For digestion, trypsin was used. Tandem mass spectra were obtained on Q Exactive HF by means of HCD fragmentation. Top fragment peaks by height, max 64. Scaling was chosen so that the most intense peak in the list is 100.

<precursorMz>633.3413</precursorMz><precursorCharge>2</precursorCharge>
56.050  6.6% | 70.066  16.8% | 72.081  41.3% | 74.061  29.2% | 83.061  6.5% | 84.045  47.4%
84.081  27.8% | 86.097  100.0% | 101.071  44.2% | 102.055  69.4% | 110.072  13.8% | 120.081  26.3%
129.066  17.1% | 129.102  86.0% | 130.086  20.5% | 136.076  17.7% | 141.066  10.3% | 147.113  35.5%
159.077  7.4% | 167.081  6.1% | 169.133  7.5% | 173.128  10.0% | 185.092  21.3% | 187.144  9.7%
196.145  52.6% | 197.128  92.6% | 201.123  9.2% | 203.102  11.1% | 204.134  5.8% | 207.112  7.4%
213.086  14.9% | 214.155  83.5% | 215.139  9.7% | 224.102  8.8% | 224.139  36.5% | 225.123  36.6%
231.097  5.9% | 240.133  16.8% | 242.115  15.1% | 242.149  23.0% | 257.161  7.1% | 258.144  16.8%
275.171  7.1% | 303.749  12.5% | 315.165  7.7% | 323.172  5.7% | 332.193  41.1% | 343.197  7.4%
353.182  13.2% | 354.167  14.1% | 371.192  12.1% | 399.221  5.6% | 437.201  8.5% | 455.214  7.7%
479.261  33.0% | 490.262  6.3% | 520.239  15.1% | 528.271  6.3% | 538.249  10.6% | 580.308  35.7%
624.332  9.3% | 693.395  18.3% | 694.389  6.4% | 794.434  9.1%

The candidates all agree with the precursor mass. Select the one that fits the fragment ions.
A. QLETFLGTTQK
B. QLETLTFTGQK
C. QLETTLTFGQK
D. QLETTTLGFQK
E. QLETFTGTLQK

Best fit: C
Number of matched b and y ions: 5 for A, 7 for B, 9 for C, 7 for D and 5 for E.

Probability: 99%
What each peak is: 147.113 y1, 275.171 y2, 332.193 y3, 479.261 y4, 580.308 y5, 693.395 y6, 794.434 y7, 242.149 b2, 371.192 b3, 129.102 y1-18, 130.086 y1-17, 257.161 y2-18, 258.144 y2-17, 315.165 y3-17, 224.139 b2-18, 225.123 b2-17, 353.182 b3-18, 354.167 b3-17, 455.214 b4-17, 101.071 a1, 214.155 a2, 343.197 a3, 624.332 precursor-18^2, 185.092 internal-TT-18, 187.144 internal-TL-28, 197.128 internal-TL-18, 203.102 internal-TT, 213.086 internal-ET-18, 215.139 internal-TL, 231.097 internal-ET, 74.061 T immonium, 84.045 E-18 immonium, 84.081 K-17 immonium, 86.097 L/I immonium, 102.055 E immonium, 120.081 F immonium